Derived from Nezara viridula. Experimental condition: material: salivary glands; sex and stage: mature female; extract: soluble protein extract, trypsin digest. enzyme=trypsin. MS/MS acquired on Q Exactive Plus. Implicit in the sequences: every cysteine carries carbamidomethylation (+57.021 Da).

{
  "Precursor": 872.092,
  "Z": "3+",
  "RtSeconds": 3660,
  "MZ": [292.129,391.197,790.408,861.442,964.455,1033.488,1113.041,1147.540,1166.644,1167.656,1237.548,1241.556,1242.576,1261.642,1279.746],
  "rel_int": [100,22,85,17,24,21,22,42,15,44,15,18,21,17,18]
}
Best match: YQVPPNYFTMILNGDAPVFNDAK
Estimated confidence: good, 90%
Modifications: none
Bond coverage: 7 of 22
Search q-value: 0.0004
Protein: Uncharacterized protein (NEZAVI_LOCUS2476, A0A9P0H3C2)
Protein's organism: Nezara viridula
Measured neutral mass: 2613.254 Da
Residues whose order the peaks leave open: Y1-Q2, P4-M10, G14-D15, P17-K23
Explained peaks: 292.129: b2, 391.197: b3, 790.408: y7, 861.442: y8, 1033.488: y10, 1147.540: y11, 1241.556: b10